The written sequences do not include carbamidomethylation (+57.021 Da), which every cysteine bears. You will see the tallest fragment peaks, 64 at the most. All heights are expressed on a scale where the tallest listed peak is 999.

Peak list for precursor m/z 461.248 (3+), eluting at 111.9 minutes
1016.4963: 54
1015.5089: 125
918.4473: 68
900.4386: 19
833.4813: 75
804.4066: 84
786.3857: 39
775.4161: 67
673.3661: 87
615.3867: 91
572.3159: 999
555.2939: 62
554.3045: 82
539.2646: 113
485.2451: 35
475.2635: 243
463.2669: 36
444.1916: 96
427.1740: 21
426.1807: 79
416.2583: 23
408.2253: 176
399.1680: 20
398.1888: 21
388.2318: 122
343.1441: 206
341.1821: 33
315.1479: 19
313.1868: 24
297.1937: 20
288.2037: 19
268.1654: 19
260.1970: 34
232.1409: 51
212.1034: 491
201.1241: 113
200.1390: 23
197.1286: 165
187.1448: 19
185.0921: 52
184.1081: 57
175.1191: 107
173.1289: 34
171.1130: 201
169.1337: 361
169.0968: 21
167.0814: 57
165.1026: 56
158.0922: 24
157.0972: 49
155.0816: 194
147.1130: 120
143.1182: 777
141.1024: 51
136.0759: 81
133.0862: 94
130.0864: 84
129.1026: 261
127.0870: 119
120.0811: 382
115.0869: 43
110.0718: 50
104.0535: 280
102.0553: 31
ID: AVPVPNMTPSGVGR (high, 99%)
Molecular formula: C59H100N18O18S
Theoretical neutral mass: 1380.7184 Da
Cleavages seen: 11 of 13
Precursor neutral mass: 1380.722 Da
Ions assigned:
104.05,imm. M
129.10,int(GV-CO)
143.12,a(2)
157.10,int(GV)
158.09,y(1)-NH3
167.08,int(PS-H2O)
169.13,int(VP-CO)
171.11,b(2)
175.12,y(1)
184.11,int(PN-CO)
185.09,int(PS)
197.13,int(VP)
212.10,int(PN)
232.14,y(2)
268.17,b(3)
341.18,int(PSGV)
343.14,int(PNM)
388.23,y(4)
408.23,int(PVPN)
444.19,int(PNMT)
475.26,y(5)
539.26,int(PVPNM)
554.30,y(6)-H2O
555.29,y(6)-NH3
572.32,y(6)
673.37,y(7)
804.41,y(8)
900.44,y(9)-H2O
918.45,y(9)
1015.51,y(10)

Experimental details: The sample is from Homo sapiens. Experimental condition: material: cell line; strain: CAOV3. The protease used was trypsin. MS/MS fragmentation: HCD.